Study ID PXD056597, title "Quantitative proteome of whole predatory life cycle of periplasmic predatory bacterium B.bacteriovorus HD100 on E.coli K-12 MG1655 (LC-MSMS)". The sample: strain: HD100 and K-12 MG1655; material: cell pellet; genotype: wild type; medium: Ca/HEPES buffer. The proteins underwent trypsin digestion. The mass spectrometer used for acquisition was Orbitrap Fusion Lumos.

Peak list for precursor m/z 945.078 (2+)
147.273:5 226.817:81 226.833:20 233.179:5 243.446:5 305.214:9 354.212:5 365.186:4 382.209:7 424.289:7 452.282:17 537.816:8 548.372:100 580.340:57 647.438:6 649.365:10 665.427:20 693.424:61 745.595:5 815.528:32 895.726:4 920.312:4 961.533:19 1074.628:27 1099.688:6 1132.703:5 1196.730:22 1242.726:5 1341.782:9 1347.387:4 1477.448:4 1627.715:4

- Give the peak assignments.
  548.372 -> y2; 647.438 -> y3; 815.528 -> y5; 1196.730 -> y9; 452.282 -> b1; 580.340 -> b2; 693.424 -> b3; 961.533 -> b6; 1074.628 -> b7; 1341.782 -> b10; 424.289 -> a1; 665.427 -> a3; 382.209 -> int(IPGN); 305.214 -> tag ion

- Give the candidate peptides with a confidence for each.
  [TMTpro]-FQIPGNIPAVPK[TMTpro]
Estimated confidence: near certain, 99%